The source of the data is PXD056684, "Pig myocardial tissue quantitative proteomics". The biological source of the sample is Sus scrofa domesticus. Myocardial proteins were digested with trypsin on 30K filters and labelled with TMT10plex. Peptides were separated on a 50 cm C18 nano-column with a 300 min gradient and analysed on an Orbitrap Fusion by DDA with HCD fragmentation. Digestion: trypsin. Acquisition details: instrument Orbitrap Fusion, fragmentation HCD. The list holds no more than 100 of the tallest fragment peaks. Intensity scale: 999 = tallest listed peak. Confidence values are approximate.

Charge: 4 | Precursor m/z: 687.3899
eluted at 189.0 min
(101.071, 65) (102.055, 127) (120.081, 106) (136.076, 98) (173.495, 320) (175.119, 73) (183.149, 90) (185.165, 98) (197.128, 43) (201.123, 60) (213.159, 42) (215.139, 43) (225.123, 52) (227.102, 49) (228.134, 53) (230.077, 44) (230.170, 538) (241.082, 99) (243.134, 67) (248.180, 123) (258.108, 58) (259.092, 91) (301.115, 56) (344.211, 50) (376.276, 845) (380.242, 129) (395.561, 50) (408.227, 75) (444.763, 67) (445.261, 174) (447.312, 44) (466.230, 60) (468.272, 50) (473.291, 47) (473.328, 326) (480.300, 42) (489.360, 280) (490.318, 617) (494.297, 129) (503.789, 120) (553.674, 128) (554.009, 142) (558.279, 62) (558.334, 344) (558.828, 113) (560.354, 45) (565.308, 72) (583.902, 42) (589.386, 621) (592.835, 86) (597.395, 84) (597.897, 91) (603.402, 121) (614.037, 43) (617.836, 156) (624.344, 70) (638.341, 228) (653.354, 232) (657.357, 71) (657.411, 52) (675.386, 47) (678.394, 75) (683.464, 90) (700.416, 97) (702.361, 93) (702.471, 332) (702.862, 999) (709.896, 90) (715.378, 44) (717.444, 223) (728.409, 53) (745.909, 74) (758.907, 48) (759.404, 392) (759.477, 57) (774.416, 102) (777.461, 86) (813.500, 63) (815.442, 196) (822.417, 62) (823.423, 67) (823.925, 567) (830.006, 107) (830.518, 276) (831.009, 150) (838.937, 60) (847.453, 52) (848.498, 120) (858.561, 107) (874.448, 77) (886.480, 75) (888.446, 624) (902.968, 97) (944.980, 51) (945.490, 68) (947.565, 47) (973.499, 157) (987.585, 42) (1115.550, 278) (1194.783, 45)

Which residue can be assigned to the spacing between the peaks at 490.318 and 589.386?
The gap is 99.068, which matches valine (V), residue mass 99.068.

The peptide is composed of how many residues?
It contains 18 residues.

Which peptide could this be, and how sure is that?
  [+229.1629]-K[+229.1629]GDEVQC[+57.0215]EIEELGVIVNK[+229.1629] | almost certain, 99%

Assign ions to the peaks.
702.862 is b8++ | 376.276 is y1 | 888.446 is b11++ | 589.386 is y3 | 490.318 is y2 | 823.925 is b10++ | 230.170 is tag ion | 759.404 is b9++ | 702.471 is y4 | 638.341 is b7++ | 973.499 is b13++ | 380.242 is b3++ | 494.297 is b5++ | 102.055 is imm(E) | 858.561 is y6 | 241.082 is int EE-H2O | 185.165 is int VI-CO | 259.092 is int EE | 945.490 is b12++ iso1 | 243.134 is int EI | 444.763 is b4++ | 101.071 is imm(Q) | 759.477 is b3 | 228.134 is int VQ | 225.123 is int EI-H2O | 944.980 is b12++ | 473.291 is y2-NH3 | 215.139 is int EI-CO | 213.159 is int VI | 987.585 is b5
Likely also present: [+229.1629]-NTLQEANDILNNLK[+229.1629], 3+, precursor 686.73. Ions: 445.261 is b2 | 489.360 is y2 | 603.402 is y3 | 717.444 is y4 | 815.442 is b5 | 886.480 is b6 | 1115.550 is b8